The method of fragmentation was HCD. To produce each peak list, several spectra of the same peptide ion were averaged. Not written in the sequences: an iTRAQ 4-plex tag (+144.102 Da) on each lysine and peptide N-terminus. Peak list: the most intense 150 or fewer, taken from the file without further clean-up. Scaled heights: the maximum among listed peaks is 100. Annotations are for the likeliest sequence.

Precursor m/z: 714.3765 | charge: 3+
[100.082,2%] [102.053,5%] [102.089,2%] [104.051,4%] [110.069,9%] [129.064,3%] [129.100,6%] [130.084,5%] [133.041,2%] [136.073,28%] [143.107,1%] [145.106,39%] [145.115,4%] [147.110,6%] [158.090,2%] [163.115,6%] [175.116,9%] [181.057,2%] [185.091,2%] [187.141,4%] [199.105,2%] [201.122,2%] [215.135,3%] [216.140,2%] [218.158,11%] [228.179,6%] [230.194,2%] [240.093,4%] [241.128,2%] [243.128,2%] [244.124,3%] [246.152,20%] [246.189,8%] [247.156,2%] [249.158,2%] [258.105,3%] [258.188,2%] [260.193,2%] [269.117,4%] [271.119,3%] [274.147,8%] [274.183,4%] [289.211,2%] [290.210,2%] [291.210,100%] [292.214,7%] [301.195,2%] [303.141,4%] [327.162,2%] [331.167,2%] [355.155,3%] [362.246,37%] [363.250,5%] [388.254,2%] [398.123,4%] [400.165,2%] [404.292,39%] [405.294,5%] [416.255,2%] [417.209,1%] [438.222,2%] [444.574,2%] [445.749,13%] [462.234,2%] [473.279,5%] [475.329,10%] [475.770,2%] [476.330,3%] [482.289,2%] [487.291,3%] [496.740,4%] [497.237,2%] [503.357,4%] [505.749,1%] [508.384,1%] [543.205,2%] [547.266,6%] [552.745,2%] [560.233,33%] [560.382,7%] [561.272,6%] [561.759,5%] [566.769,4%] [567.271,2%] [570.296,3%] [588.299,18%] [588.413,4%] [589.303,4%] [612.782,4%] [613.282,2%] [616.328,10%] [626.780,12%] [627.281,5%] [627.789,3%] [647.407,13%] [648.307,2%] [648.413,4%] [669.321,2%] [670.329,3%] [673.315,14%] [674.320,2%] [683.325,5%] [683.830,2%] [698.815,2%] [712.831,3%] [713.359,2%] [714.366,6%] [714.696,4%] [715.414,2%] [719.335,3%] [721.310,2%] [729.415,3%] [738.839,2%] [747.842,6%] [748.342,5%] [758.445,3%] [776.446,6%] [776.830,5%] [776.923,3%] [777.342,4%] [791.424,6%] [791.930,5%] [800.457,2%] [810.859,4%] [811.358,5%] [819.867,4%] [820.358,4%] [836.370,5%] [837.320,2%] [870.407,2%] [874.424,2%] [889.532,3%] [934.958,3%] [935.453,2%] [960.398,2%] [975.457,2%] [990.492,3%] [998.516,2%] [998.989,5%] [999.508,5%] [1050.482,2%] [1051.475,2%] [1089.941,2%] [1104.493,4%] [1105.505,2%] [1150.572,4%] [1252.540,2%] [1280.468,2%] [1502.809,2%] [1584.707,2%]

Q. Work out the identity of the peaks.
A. 291.210 [y1+ +K] | 404.292 [y2+ +I] | 503.357 [y3+ +V] | 560.382 [y4+ +G] | 647.407 [y5+ +S] | 776.446 [y6+ +E] | 889.532 [y7+ +I] | 791.424 [y12++] | 274.147 [b1+ +E] | 331.167 [b2+ +G] | 560.233 [b4+ +ND] | 673.315 [b5+ +L] | 836.370 [b6+ +Y] | 496.740 [b7++ +R] | 1252.540 [b9+ +EM] | 626.780 [b9++] | 683.325 [b10++ +I] | 747.842 [b11++ +E] | 819.867 [b13++ +SG] | 274.183 [y1-NH3+] | 758.445 [y6-H2O+] | 543.205 [b4-NH3+] | 975.457 [b7-NH3+] | 1104.493 [b8-NH3+] | 552.745 [b8-NH3++] | 738.839 [b11-H2O++] | 810.859 [b13-H2O++] | 811.358 [b13-NH3++] | 246.152 [a1+] | 417.209 [a3+] | 714.366 [parent+++] | 215.135 [int(IE-CO)] | 243.128 [int(IE)] | 244.124 [int(SGV)] | 102.053 [E immonium] | 104.051 [M immonium] | 136.073 [Y immonium] | 145.106 [cleaved tag] | 247.156 [a1+ 13C] | 292.214 [y1+ 13C] | 405.294 [y2+ 13C] | 497.237 [b7++ 13C] | 627.281 [b9++ 13C] | 627.789 [b9++ 13C2] | 648.413 [y5+ 13C] | 674.320 [b5+ 13C] | 683.830 [b10++ 13C] | 714.696 [parent+++ 13C] | 748.342 [b11++ 13C] | 791.930 [y12++ 13C] | 820.358 [b13++ 13C] | 1105.505 [b8-NH3+ 13C]

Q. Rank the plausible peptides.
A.
  EGNDLYREMIESGVIK (confident, 99%)

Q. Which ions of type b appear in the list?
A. b1, b2, b4, b5, b6, b7, b9, b10, b11 and b13.

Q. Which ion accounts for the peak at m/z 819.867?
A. The peak at m/z 819.867 is b13++: the first 13 residues (EGNDLYREMIESG), charge 2+.